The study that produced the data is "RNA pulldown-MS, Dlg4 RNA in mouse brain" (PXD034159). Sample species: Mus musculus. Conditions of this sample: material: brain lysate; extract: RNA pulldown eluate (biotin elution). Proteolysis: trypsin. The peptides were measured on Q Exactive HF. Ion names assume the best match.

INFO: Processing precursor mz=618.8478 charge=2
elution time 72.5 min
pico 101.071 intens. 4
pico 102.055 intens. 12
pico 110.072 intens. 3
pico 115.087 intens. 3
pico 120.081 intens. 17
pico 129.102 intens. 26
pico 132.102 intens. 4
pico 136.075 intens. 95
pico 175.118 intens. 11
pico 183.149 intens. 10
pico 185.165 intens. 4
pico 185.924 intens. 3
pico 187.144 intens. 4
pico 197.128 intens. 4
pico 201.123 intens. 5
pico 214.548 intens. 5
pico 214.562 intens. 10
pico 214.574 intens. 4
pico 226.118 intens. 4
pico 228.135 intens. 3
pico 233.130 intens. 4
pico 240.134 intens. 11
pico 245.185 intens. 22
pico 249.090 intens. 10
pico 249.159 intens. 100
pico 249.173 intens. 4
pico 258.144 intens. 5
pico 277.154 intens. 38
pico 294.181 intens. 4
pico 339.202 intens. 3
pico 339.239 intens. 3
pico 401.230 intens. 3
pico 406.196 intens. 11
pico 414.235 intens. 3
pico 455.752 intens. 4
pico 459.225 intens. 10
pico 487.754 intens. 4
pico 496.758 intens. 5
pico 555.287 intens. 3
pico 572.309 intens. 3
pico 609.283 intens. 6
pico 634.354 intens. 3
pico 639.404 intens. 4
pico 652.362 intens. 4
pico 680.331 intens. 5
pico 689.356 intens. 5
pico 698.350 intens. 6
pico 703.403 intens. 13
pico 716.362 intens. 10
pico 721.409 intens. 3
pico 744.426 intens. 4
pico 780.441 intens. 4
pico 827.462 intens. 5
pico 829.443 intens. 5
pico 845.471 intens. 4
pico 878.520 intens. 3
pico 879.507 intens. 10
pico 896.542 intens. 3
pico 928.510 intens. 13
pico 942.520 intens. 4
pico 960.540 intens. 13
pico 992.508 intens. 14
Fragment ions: 132.102 is y1 +L; 245.185 is y2 +L; 703.403 is y6; 960.540 is y8 +EK; 277.154 is b2 +YL; 406.196 is b3 +E; 744.426 is b6 +KPI; 845.471 is b7 +T; 992.508 is b8 +M[Oxidation]; 496.758 is b8^2; 639.404 is y6-CH4SO; 896.542 is y8-CH4SO; 827.462 is b7-H2O; 414.235 is b7-H2O^2; 928.510 is b8-CH4SO; 487.754 is b8-H2O^2; 249.159 is a2; 240.134 is internal EK-H2O; 249.090 is internal TM[Oxidation]; 258.144 is internal EK; 339.239 is internal KPI; 459.225 is internal PITM[Oxidation]; 572.309 is internal PITM[Oxidation]L; 102.055 is immonium E; 136.075 is immonium Y
First choice: YLEKPITM[Oxidation]LL, probability 99%
Modifications: oxidation on M8 | Chemical formula: C58H97N11O16S | Precursor mass error: -2.0 ppm | Explained intensity: 66% | Cleavages seen: 7 of 9 | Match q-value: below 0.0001 | Source protein: Dihydrolipoyllysine-residue acetyltransferase component of pyruvate dehydrogenase complex, mitochondrial (Dlat, Q8BMF4) | Position in protein: 633-642 | Residues the ladder does not order: Y1-L2, P5-I6